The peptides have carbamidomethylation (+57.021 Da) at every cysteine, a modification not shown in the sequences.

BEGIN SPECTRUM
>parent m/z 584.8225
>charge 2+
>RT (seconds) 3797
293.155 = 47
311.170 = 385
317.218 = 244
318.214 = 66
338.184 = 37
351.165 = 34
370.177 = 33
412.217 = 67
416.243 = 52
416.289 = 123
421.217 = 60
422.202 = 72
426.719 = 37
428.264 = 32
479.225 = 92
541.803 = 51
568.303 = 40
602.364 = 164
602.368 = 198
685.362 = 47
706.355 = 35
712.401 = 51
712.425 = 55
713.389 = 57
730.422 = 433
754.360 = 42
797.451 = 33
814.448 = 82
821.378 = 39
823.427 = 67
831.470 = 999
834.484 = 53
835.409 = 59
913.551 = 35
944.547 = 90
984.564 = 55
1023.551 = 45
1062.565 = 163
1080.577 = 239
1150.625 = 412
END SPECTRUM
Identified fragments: none made
Peptide: no peptide assigned
Observed mass: 1167.630 Da

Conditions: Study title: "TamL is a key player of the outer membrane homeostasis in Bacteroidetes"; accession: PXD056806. The sample material stems from Flavobacterium johnsoniae. Proteins were subjected to digestion with trypsin. The measurements were made on timsTOF Pro.